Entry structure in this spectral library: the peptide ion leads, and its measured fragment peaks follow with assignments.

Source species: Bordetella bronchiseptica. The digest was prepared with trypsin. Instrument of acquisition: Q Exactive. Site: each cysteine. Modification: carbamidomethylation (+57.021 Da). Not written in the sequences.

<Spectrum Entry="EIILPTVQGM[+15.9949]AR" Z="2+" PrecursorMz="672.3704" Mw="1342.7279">
<mz>101.072 102.055 104.053 110.072 115.087 120.081 126.055 129.066 129.102 130.086 136.076 140.070 141.066 143.081 143.118 147.113 154.050 157.133 158.092 171.076 171.112 173.128 175.119 186.087 189.087 197.128 199.107 199.180 201.087 201.124 203.103 215.139 217.081 225.123 227.175 231.097 243.134 255.097 310.212 330.165 331.124 338.207 356.219 375.197 386.166 438.224 474.265 514.273 516.311 578.269 621.334 750.378 778.389 811.441 875.439 881.419 882.410 924.527 988.527 1012.460 1037.598 1069.471 1082.595 1126.501</mz>
<i>13 15 19 12 9 22 16 8 19 7 24 8 6 7 13 9 11 7 7 13 23 7 48 7 45 9 9 20 11 10 30 76 28 11 19 37 100 11 7 9 7 9 27 11 9 14 7 7 8 8 24 22 7 85 60 28 14 12 7 7 7 8 7 26</i>
<ann>"imm. Q" "a1" "imm. M" "" "" "" "" "" "" "" "" "" "" "" "" "" "" "" "y1-NH3" "" "" "" "y1" "" "" "" "" "" "" "" "" "a2" "" "b2-H2O" "" "" "b2" "" "" "" "" "b3-H2O" "b3" "" "" "y8++" "" "y5-CH4SO" "" "y5" "" "" "y7" "y8-CH4SO" "y8" "" "" "y9-CH4SO" "y9" "" "" "" "" ""</ann>
</Spectrum>
P(correct): 99%

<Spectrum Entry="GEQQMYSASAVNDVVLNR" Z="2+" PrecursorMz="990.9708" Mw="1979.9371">
<mz>101.071 104.378 110.071 120.080 129.066 129.102 130.086 136.076 146.092 147.112 159.077 175.119 187.071 215.139 239.114 240.097 257.124 258.108 279.097 289.162 297.119 313.150 315.128 331.161 332.156 371.137 396.186 397.246 402.245 412.217 414.197 417.488 425.178 443.192 481.202 495.257 498.227 501.314 503.283 513.267 525.300 527.284 531.277 556.225 574.226 600.383 608.337 626.350 644.362 709.388 715.403 727.395 829.455 830.447 840.487 928.520 973.500 999.549 1086.588 1157.622 1227.633 1244.656 1407.722 1538.752</mz>
<i>53 17 11 18 12 16 10 40 15 13 24 46 39 17 20 22 53 11 11 20 12 18 43 15 16 19 16 12 44 17 15 10 11 25 23 37 14 33 11 46 20 10 22 12 29 45 16 36 12 22 13 29 35 12 11 41 10 38 71 59 11 100 80 36</i>
<ann>"imm. Q" "" "" "" "" "" "" "imm. Y" "" "" "a2" "y1" "b2" "" "" "internal-EQ-H2O" "internal-QQ" "internal-EQ" "" "y2" "b3-H2O" "" "b3" "" "" "" "" "" "y3" "" "" "" "b4-H2O" "b4" "" "" "" "y4" "" "" "" "" "" "b5-H2O" "b5" "y5" "" "" "" "" "y6" "" "y7" "" "" "y8" "" "y9" "y10" "y11" "y12-NH3" "y12" "y13" "y14"</ann>
</Spectrum>
P(correct): 99%

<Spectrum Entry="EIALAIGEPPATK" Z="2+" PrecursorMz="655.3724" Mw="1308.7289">
<mz>100.076 101.071 102.055 104.053 104.355 104.369 110.072 119.049 120.081 129.066 129.103 130.087 136.076 141.066 143.118 147.113 155.081 157.097 157.134 158.093 159.091 169.098 169.133 171.113 173.092 173.129 175.119 181.096 183.150 185.092 185.129 185.165 186.124 187.072 189.070 197.129 199.109 199.180 201.123 215.139 225.124 227.176 242.150 243.133 266.149 284.124 296.160 314.172 318.111 327.165 367.197 385.208 416.249 417.481 423.259 495.290 496.280 513.304 699.365 807.454 812.450 883.495 894.488 991.543</mz>
<i>11 30 64 54 12 29 58 11 87 13 63 38 63 12 15 47 18 18 23 11 12 13 14 14 16 16 63 13 16 17 24 12 14 23 53 24 12 13 28 80 16 15 14 48 15 22 23 45 16 19 13 23 15 16 16 12 17 100 25 19 23 21 17 23</i>
<ann>"" "" "a1" "" "" "" "" "" "" "" "y1-H2O" "y1-NH3" "" "" "" "y1" "" "" "" "" "" "" "" "" "" "" "" "" "" "" "" "" "" "" "" "" "" "" "" "a2" "b2-H2O" "" "internal-AIG" "b2" "internal-PPA" "internal-GEP" "b3-H2O" "b3" "" "" "internal-PPAT" "" "y4" "" "" "y5-H2O" "y5-NH3" "y5" "y7" "" "y8" "y9" "b9" "b10"</ann>
</Spectrum>
P(correct): 99%